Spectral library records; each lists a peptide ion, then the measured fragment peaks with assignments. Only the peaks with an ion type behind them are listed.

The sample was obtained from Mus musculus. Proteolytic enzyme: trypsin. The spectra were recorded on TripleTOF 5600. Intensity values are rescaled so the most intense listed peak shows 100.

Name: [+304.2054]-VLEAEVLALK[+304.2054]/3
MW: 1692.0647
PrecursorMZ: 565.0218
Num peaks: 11
376.288 9 a1
404.276 42 b1
451.312 77 y1
517.362 29 b2
618.410 8 a3
635.447 9 y3
646.406 53 b3
717.448 21 b4
748.528 9 y4
846.487 100 b5
945.555 35 b6
Estimated probability: 90%

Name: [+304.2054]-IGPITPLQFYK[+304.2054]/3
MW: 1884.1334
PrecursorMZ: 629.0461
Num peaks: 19
101.072 7 Q immonium
136.076 28 Y immonium
305.210 35 intact tag
339.198 12 internal PLQ
390.298 20 a1
418.294 100 b1
451.319 59 y1
475.313 86 b2
572.362 14 b3
614.378 44 y2
685.449 44 b4
761.452 22 y3
768.492 39 b5-H2O
786.510 33 b5
872.473 8 y4-NH3
889.500 11 y4
996.635 15 b7
1099.638 10 y6
1124.686 13 b8
Estimated probability: 99%

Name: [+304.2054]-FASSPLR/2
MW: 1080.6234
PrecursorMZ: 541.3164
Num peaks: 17
158.089 35 y1-NH3
175.118 100 y1
271.178 12 y2-NH3
368.231 67 y3-NH3
385.257 22 y3
424.288 14 a1
452.279 56 b1
472.281 15 y4
523.322 26 b2
559.320 20 y5
592.336 11 b3-H2O
610.352 15 b3
630.362 63 y6
679.364 20 b4-H2O
697.385 27 b4
776.412 20 b5-H2O
907.528 14 b6
Estimated probability: 99%